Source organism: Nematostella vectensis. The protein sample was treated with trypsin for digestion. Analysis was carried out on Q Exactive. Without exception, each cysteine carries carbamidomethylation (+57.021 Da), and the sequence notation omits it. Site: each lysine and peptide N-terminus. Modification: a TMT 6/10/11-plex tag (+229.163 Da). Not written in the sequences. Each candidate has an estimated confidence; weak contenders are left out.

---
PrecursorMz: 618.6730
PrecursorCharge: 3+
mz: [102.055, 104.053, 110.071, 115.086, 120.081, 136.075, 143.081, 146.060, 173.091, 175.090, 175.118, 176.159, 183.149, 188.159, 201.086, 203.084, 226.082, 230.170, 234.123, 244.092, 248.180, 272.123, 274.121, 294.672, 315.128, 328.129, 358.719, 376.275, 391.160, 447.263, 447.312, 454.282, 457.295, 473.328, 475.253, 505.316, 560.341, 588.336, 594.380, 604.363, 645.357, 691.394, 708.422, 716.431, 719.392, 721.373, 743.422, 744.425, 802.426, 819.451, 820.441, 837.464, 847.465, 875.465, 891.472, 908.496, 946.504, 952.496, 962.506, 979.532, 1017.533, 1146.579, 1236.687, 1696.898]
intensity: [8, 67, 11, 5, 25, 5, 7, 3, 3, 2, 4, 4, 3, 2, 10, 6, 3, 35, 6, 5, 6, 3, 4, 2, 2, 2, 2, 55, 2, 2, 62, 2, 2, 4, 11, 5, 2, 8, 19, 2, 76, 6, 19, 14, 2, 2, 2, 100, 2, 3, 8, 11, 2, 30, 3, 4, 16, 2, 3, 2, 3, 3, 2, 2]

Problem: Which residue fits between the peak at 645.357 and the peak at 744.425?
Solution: They sit 99.068 apart, and that matches valine (V) (residue mass 99.068).

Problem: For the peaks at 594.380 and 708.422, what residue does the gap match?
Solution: The separation is 114.042, consistent with asparagine (N) at residue mass 114.043.

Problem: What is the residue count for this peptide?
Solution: 14 residues long.

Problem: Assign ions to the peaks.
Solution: 102.055 is immonium E; 104.053 is immonium M; 115.086 is AA-28 internal; 120.081 is immonium F; 143.081 is AA internal; 173.091 is AE-28 internal; 175.090 is MA-28 internal; 201.086 is AE internal; 203.084 is MA internal; 226.082 is EN-18 internal; 230.170 is tag ion; 244.092 is EN internal; 272.123 is AAE internal; 274.121 is MAA internal; 315.128 is AEN internal; 376.275 is y1; 391.160 is ENF internal; 447.312 is y2; 475.253 is b3; 560.341 is a4; 588.336 is b4; 594.380 is y3; 645.357 is b5; 691.394 is y4-17; 708.422 is y4; 716.431 is a6; 744.425 is b6; 819.451 is y5-18; 820.441 is y5-17; 837.464 is y5; 847.465 is a7; 875.465 is b7; 891.472 is y6-17; 908.496 is y6; 946.504 is b8; 962.506 is y7-17; 979.532 is y7; 1017.533 is b9; 1146.579 is b10

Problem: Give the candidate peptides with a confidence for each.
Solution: GGMLGVMAAENFAK
Confidence: 99%

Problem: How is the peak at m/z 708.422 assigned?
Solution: The peak at m/z 708.422 comes from y4, that is, the last 4 residues (NFAK), charge 1+.

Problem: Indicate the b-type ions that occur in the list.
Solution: b3, b4, b5, b6, b7, b8, b9 and b10.

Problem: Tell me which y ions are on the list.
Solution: y1, y2, y3, y4, y5, y6 and y7.

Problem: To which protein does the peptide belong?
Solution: Calcium/calmodulin-dependent protein kinase type IV (NEMVEDRAFT_v1g184645, A7S1X1), residues 299 to 312 (other genes whose proteins hold it: 1).